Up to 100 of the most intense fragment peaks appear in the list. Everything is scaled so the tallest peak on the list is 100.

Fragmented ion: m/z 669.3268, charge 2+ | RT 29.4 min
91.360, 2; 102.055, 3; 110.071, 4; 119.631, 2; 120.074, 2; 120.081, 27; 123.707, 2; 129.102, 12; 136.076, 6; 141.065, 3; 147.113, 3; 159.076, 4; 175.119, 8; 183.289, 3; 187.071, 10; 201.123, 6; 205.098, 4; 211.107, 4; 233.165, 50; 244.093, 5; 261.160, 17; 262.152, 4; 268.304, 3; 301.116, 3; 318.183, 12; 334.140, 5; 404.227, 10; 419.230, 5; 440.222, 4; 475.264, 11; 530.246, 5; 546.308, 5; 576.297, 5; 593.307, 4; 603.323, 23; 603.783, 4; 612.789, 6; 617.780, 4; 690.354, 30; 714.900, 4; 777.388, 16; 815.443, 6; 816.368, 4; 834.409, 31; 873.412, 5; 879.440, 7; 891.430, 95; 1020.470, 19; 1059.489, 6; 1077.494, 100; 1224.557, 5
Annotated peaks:
175.119	y1 +R
262.152	y2 +S
404.227	y4 +AA
475.264	y5 +A
603.323	y7 +GA
690.354	y8 +S
777.388	y9 +S
834.409	y10 +G
891.430	y11 +G
1020.470	y12 +E
1077.494	y13 +G
1224.557	y14 +F
612.789	y14++
261.160	b2 +LF
318.183	b3 +G
873.412	y11-H2O
1059.489	y13-H2O
530.246	y13-H2O++
603.783	y14-H2O++
233.165	a2
141.065	internal AS-H2O
159.076	internal AS
187.071	internal GE
205.098	internal FG
244.093	internal GEG
301.116	internal GEGG
334.140	internal FGE
102.055	imm. E
120.081	imm. F
Candidate: LFGEGGSSGAAAASR, secure, 99%
PTMs: none | Precursor error: +1.4 ppm | Explained intensity: 84% | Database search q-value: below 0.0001 | Protein: TPPC8 first Ig-like domain-containing protein (TGME49_214610, S8GDL9) | Protein positions: 1824-1838 | Protein's organism: Toxoplasma gondii | Neutral mass: 1336.639 Da

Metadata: Material from Toxoplasma gondii ME49 was analysed. Recorded for this sample: strain: ME49; extract: in-gel tryptic digest. Digestion was done with trypsin. For these measurements the instrument was Orbitrap Eclipse.